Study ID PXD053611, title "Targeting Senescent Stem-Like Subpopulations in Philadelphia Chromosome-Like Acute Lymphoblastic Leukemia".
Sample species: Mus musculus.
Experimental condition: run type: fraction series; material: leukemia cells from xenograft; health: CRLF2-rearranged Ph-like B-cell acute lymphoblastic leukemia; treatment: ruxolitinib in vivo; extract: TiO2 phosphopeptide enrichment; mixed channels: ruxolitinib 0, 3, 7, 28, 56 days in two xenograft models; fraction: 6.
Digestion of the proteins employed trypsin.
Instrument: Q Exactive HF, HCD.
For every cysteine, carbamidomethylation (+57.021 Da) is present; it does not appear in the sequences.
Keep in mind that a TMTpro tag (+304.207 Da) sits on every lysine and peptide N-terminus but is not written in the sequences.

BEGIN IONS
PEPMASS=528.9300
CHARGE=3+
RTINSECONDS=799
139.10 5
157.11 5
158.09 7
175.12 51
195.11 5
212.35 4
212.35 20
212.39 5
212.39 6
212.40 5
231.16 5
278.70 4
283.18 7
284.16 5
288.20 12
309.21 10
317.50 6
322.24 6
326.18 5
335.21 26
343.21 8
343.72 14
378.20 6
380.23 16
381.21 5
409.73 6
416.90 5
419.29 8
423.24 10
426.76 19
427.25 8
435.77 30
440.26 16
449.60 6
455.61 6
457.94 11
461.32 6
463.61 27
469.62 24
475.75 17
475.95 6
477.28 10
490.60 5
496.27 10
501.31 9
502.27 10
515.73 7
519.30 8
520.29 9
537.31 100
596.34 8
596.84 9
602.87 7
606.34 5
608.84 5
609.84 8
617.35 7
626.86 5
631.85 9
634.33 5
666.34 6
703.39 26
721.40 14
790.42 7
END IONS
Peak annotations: {"y1-18": 157.11, "y1-17": 158.09, "y1": 175.12, "internal-PP": 195.11, "b1^2": 231.16, "b2^2": 309.21, "y3-17": 326.18, "y3": 343.21, "b3-98^2": 343.72, "y4-17": 423.24, "y4": 440.26, "b1": 461.32, "b5-98^2": 475.75, "prec-98^3": 496.27, "b5-18^2": 515.73, "y5-17": 520.29, "y5": 537.31, "y6-98": 606.34, "y7-98": 703.39}
Call: RRS[+79.9663]PS[+79.9663]PPPAR
Posterior probability: 0.99
Mods: phosphorylation on S3 and phosphorylation on S5; Molecular formula: C55[13C]7H108N20[15N]2O22P2; Calculated mass: 1583.7659 Da; Cleavages seen: 6 of 9; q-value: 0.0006; Protein match: Serine/arginine repetitive matrix protein 1 (Srrm1, Q52KI8); Position in protein: 559-568; Taxon: Mus musculus; Neutral mass: 1583.768 Da